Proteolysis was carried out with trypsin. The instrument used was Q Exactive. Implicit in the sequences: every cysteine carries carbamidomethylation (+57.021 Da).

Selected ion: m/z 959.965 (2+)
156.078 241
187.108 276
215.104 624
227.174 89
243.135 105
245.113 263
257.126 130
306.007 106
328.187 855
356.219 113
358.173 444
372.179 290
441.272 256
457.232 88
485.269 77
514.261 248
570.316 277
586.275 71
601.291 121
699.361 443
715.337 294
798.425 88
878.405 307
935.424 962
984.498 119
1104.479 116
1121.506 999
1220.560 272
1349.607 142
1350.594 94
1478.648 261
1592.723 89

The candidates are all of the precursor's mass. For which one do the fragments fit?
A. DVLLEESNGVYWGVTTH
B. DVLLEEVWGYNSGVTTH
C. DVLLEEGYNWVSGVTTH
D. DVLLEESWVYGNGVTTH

The answer is B. Series b and y, matched ions: 13 for A, 20 for B, 14 for C and 13 for D.

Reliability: 0.99
Peak identities:
156.08	y(1)
187.11	a(2)
215.10	b(2)
227.17	internal-LL
243.14	internal-LE
257.13	y(2)
328.19	b(3)
356.22	internal-LLE
358.17	y(3)
372.18	internal-LEE
441.27	b(4)
457.23	y(4)
514.26	y(5)
570.32	b(5)
601.29	y(6)
699.36	b(6)
715.34	y(7)
798.43	b(7)
878.41	y(8)
935.42	y(9)
984.50	b(8)
1104.48	y(10)-NH3
1121.51	y(10)
1220.56	y(11)
1349.61	y(12)
1478.65	y(13)